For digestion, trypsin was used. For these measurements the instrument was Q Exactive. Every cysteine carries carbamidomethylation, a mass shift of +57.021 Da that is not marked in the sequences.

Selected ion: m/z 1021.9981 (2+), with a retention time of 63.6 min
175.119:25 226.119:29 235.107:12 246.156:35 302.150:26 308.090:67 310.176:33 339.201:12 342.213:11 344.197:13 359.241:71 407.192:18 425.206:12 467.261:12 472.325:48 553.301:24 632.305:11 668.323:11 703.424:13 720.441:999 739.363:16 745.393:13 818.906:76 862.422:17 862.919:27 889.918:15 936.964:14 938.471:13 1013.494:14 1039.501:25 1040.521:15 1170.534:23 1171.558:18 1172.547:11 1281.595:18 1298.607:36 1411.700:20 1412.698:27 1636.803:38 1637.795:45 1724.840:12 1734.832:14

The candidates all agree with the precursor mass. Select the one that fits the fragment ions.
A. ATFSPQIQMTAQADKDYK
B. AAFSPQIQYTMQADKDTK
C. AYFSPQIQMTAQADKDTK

Option A. Counting the matched b and y ions gives 16 for A, 0 for B and 2 for C.

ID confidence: secure
Peak annotations: 310.176: y2, 425.206: y3, 553.301: y4, 668.323: y5, 739.363: y6, 938.471: y8, 1039.501: y9, 1170.534: y10, 1298.607: y11, 1411.700: y12, 1636.803: y14, 818.906: y14 2+, 862.422: y15 2+, 407.192: b4, 632.305: b6, 745.393: b7, 1281.595: y11-NH3, 302.150: b3-H2O, 1013.494: prec-NH3 2+, 339.201: int(PQI), 467.261: int(PQIQ), 862.919: y15 2+ isotope, 1412.698: y12 isotope, 1637.795: y14 isotope